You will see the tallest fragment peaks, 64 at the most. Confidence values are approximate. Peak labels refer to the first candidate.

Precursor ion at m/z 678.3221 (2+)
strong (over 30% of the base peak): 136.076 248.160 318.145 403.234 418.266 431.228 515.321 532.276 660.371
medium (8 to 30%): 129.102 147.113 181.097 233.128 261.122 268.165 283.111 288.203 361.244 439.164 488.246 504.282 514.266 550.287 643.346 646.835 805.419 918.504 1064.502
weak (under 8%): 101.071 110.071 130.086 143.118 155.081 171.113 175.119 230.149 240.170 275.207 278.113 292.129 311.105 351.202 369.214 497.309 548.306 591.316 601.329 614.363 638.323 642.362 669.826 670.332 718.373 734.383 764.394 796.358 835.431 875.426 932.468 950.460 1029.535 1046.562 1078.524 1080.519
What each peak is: 147.113 -> y1; 1078.524 -> y10; 278.113 -> b2; 129.102 -> y1-H2O; 130.086 -> y1-NH3; 136.076 -> imm. Y
Leading candidate: YNSEDDSVSVIK (weak); YQNNAYLSPER selected as M+1 (very weak)
Precursor neutral mass: 1354.630 Da

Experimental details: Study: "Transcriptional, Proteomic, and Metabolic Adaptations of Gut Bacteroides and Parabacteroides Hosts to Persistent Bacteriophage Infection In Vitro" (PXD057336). The digesting enzyme was trypsin. Fragmentation: HCD; instrument: Orbitrap Exploris 480.